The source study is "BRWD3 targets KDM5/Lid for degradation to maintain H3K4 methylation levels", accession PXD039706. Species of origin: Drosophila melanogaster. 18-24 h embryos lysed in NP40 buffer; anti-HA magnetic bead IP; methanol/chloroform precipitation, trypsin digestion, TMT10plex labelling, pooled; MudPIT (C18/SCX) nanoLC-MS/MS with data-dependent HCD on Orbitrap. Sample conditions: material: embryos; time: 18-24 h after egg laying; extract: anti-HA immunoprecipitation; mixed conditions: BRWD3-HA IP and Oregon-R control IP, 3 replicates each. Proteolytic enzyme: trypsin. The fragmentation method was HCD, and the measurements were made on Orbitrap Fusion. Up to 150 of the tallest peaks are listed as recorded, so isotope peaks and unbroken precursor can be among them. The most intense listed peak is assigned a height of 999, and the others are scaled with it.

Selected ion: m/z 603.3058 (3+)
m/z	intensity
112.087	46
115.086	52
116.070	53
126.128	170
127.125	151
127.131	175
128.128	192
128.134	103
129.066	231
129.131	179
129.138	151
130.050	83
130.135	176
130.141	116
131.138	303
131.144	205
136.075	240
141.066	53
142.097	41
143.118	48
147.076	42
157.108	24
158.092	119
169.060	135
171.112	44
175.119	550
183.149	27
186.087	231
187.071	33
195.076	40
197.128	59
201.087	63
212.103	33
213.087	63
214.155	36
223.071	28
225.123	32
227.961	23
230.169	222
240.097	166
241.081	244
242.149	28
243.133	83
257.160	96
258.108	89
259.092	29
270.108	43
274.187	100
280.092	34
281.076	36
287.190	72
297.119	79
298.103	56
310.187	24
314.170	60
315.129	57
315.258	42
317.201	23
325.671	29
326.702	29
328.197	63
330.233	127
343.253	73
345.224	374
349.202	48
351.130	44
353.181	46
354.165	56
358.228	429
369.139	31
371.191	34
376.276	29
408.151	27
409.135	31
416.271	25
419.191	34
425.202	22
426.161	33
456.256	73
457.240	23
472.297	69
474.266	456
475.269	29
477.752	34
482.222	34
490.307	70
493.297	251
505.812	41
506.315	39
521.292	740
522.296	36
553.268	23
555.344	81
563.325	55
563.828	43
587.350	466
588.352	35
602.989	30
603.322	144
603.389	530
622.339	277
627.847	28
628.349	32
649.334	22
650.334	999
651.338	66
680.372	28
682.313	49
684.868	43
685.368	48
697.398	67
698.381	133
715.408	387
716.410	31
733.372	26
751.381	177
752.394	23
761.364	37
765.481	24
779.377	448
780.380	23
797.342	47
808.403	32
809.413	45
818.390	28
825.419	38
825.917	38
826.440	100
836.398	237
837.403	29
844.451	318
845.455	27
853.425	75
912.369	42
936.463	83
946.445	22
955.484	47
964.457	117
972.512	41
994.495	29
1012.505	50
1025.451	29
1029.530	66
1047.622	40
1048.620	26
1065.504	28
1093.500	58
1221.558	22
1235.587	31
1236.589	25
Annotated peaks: y1 (175.12), y2 (274.19), y3 (345.22), y4 (474.27), y5 (587.35), y6 (715.41), y7 (844.45), y8 (972.51), y9 (1029.53), y13^2+ (761.36), b1 (287.19), b2 (358.23), b3 (521.29), b4 (650.33), b5 (779.38), b6 (836.40), b7 (964.46), b8 (1093.50), b9 (1221.56), y1-H2O (157.11), y1-NH3 (158.09), y2-NH3 (257.16), y3-NH3 (328.20), y4-H2O (456.26), y4-NH3 (457.24), y6-H2O (697.40), y6-NH3 (698.38), y6-H2O^2+ (349.20), y7-H2O (826.44), y8-NH3 (955.48), y8-H2O^2+ (477.75), y9-NH3 (1012.51), b6-H2O (818.39), b7-H2O (946.45), a2 (330.23), a3 (493.30), a4 (622.34), a5 (751.38), a6 (808.40), a7 (936.46), a8 (1065.50), int AV-CO (143.12), int EG-H2O (169.06), int AV (171.11), int GQ (186.09), int EG (187.07), int EA (201.09), int QL-CO (214.16), int LE-H2O (225.12), int QE-H2O (240.10), int EE-H2O (241.08), int QL (242.15), int LE (243.13), int QE (258.11), int EE (259.09), int EGQ-H2O (297.12), int LEA (314.17), int EGQ (315.13), int EQL-H2O (353.18), int EQL (371.19), R-NH3 immonium (112.09), Y immonium (136.08), cleaved tag (230.17), reporter (126.13), reporter (127.13), reporter (127.13), reporter (128.13), reporter (128.13), reporter (129.13), reporter (129.14), reporter (130.14), reporter (130.14), reporter (131.14), reporter (131.14), y4 iso1 (475.27), b3 iso1 (522.30), y5 iso1 (588.35), b4 iso1 (651.34), y6 iso1 (716.41), b5 iso1 (780.38), b6 iso1 (837.40), y7 iso1 (845.46)
Likeliest peptide: [TMT6plex]-GAYEEGQEQLEAVR 99%
Mods: a TMT 6/10/11-plex tag on the N-terminus | Measured neutral mass: 1806.896 Da